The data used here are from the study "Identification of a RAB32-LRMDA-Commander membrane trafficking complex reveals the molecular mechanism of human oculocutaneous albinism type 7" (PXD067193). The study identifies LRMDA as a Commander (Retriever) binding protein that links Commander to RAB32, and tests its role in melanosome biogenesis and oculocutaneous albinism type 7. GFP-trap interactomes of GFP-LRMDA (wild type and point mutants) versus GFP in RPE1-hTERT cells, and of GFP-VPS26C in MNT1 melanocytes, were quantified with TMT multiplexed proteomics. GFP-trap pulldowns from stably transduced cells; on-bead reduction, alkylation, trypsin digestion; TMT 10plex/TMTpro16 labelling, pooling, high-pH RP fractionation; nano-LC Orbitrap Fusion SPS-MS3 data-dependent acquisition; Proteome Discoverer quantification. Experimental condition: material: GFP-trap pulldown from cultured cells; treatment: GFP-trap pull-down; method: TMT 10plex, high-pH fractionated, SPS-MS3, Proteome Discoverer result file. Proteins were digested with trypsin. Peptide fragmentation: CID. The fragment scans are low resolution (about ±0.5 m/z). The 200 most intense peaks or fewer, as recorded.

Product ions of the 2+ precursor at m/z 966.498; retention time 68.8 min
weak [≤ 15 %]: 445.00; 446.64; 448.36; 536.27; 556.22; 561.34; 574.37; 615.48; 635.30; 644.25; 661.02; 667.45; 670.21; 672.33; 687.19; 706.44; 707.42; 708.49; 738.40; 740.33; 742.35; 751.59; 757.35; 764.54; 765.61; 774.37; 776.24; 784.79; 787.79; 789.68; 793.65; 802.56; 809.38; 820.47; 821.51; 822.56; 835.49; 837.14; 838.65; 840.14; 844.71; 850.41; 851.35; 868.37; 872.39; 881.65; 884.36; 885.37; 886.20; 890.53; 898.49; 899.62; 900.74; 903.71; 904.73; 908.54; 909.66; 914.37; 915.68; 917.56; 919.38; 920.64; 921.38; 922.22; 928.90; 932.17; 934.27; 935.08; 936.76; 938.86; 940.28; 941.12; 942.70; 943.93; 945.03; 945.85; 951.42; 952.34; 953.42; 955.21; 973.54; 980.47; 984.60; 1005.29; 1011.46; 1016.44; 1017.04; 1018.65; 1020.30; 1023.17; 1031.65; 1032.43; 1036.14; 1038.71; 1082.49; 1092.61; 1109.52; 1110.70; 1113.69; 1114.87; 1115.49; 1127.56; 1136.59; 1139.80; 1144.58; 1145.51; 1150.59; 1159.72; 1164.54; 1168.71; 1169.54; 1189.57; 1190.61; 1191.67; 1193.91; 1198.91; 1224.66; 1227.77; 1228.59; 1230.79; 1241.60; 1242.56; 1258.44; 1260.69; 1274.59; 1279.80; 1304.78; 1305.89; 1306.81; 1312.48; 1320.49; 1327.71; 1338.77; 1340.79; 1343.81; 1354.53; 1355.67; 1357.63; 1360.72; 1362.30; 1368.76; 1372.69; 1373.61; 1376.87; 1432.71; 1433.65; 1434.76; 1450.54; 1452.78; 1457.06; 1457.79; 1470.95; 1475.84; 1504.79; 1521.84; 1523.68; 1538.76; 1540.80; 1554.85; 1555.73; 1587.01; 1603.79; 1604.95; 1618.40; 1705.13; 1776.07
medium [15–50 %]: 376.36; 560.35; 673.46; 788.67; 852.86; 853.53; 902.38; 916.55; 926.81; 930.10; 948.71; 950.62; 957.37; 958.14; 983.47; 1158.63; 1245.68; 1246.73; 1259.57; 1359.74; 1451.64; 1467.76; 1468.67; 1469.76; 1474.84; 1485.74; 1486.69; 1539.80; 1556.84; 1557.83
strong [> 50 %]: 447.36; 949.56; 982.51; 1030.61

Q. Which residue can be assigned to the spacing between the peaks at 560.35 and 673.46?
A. Gap of 113.11 observed, consistent with residue mass 113.08 for leucine or isoleucine (L/I).

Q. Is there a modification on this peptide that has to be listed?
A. Yes (a TMT 6/10/11-plex tag on K15).

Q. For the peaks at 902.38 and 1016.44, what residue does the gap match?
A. Measured gap 114.06 versus residue mass 114.04: a match to asparagine (N).

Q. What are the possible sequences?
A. NLTEDNSQNQDLIAK[TMT6plex] (99%)

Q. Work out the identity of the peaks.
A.
376.36 → y1
447.36 → y2
560.35 → y3
673.46 → y4
788.67 → y5
916.55 → y6
1030.61 → y7
1158.63 → y8
1245.68 → y9
1359.74 → y10
1474.84 → y11
1603.79 → y12
852.86 → y13²⁺
909.66 → y14²⁺
687.19 → b6
774.37 → b7
902.38 → b8
1016.44 → b9
1144.58 → b10
1259.57 → b11
1372.69 → b12
1485.74 → b13
1556.84 → b14
556.22 → b5-NH3
670.21 → b6-NH3
757.35 → b7-NH3
884.36 → b8-H2O
1127.56 → b10-NH3
1241.60 → b11-H2O
1242.56 → b11-NH3
1467.76 → b13-H2O
1468.67 → b13-NH3
1538.76 → b14-H2O
957.37 → precursor-H2O²⁺
448.36 → y2 iso1
561.34 → y3 iso1
789.68 → y5 iso1
917.56 → y6 iso1
1031.65 → y7 iso1
1145.51 → b10 iso1
1159.72 → y8 iso1
1246.73 → y9 iso1
1260.69 → b11 iso1
1360.72 → y10 iso1
1373.61 → b12 iso1
1469.76 → b13-NH3 iso1
1475.84 → y11 iso1
1486.69 → b13 iso1
1557.83 → b14 iso1